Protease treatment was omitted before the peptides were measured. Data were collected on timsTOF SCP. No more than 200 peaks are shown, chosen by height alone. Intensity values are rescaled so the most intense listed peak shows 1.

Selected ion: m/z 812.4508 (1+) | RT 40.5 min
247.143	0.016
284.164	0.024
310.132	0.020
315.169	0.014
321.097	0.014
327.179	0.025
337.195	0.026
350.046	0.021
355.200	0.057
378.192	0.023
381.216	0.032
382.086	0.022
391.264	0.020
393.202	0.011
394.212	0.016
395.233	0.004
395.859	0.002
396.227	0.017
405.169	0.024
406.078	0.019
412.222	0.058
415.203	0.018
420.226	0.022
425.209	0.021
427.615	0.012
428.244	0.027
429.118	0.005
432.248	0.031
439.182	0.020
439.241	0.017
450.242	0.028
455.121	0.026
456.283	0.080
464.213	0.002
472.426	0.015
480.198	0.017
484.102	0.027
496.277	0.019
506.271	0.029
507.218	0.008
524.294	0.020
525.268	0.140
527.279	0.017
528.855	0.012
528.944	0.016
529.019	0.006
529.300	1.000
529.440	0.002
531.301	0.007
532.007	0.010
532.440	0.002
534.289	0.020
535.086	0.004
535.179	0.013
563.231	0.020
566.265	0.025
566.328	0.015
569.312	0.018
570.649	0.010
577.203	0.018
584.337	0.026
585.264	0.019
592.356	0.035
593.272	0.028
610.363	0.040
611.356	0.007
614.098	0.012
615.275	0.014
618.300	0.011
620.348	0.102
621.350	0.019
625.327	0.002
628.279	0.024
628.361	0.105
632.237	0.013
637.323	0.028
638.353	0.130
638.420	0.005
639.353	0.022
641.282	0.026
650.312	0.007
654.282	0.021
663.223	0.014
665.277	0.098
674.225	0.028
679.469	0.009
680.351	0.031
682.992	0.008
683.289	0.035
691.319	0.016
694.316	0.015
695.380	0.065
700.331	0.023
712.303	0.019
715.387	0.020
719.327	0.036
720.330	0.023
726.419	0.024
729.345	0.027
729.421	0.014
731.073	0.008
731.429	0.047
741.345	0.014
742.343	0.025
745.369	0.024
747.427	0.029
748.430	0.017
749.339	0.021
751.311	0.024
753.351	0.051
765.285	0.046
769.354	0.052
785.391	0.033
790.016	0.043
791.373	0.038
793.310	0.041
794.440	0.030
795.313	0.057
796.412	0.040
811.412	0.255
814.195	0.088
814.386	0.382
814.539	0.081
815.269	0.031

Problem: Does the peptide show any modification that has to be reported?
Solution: Modifications to report: none.

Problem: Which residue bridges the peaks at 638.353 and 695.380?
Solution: Gap: 57.027 | Match: glycine (G) | Residue mass: 57.021

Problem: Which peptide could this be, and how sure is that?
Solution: SPVPGSIGV
ID confidence: almost certain, 99%
Alternative assignments: none in contention

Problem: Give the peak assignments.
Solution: 529.300 y6, 525.268 b6, 638.353 b7, 628.361 y7, 620.348 b7-18, 695.380 b8, 412.222 int PGSIG, 355.200 int PGSI, 610.363 y7-18, 381.216 b4, 432.248 y5, 794.440 p-18, 284.164 b3, 639.353 b7 13C, 420.226 b5-18, 621.350 b7-18 13C, 315.169 int GSIG, 611.356 y7-18 13C